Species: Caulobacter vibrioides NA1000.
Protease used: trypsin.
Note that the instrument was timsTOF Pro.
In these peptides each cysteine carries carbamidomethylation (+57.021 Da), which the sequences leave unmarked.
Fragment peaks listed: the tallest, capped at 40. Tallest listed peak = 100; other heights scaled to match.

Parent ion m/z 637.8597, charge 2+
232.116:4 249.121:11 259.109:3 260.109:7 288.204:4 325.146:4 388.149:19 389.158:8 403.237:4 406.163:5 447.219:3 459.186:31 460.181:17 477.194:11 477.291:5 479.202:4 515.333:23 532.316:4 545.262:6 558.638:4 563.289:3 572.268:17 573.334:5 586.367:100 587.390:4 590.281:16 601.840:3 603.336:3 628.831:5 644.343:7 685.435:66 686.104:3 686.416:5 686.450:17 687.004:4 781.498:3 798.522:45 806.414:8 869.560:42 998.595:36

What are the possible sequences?
EFEALVANLLR
Match probability: 99%

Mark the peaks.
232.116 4 unassigned
249.121 11 a2
259.109 3 b2-H2O
260.109 7 unassigned
288.204 4 y2
325.146 4 unassigned
388.149 19 b3-H2O
389.158 8 unassigned
403.237 4 unassigned
406.163 5 b3
447.219 3 unassigned
459.186 31 b4-H2O
460.181 17 unassigned
477.194 11 b4
477.291 5 unassigned
479.202 4 unassigned
515.333 23 y4
532.316 4 unassigned
545.262 6 unassigned
558.638 4 unassigned
563.289 3 unassigned
572.268 17 b5-H2O
573.334 5 y10^2
586.367 100 y5
587.390 4 unassigned
590.281 16 b5
601.840 3 unassigned
603.336 3 unassigned
628.831 5 unassigned
644.343 7 unassigned
685.435 66 y6
686.104 3 unassigned
686.416 5 unassigned
686.450 17 unassigned
687.004 4 unassigned
781.498 3 y7-NH3
798.522 45 y7
806.414 8 unassigned
869.560 42 y8
998.595 36 y9

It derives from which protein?
2-dehydro-3-deoxyphosphooctonate aldolase (kdsA, B8H5A9), residues 269 to 279.